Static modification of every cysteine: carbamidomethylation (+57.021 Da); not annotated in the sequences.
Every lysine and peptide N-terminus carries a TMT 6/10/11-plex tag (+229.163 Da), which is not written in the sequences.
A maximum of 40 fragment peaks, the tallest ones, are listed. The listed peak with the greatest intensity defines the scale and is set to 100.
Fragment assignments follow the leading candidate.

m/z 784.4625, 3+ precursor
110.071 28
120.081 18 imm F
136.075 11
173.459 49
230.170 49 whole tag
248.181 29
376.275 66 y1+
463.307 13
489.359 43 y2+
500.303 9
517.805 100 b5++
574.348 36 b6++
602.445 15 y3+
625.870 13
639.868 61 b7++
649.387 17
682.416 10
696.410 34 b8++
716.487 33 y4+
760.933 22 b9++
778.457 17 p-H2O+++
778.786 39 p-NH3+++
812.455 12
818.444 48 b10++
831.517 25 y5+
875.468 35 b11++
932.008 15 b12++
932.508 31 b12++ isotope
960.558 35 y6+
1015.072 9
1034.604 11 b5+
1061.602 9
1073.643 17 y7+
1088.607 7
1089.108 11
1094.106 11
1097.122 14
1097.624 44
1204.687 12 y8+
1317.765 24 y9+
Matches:
- GFKQDLMIEDNLLK, 0.99
Mods: only the fixed ones
Chemical formula: C98[13C]12H182N21[15N]3O29S
Monoisotopic mass: 2350.3539 Da
Error: +5.0 ppm
Matched intensity: 73%
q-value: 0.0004
From protein: Coiled-coil domain-containing protein 39 (CCDC39, Q9UFE4)
Location: 552-565
Protein's organism: Homo sapiens
Order not shown by the fragments: G1-D5

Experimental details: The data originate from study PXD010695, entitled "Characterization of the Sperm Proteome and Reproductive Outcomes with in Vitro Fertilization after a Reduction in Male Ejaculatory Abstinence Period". The material is from Homo sapiens. Conditions of this sample: material: sperm from semen; clinical group: normal. Cleavage enzyme: trypsin. Measured on Orbitrap Fusion (HCD).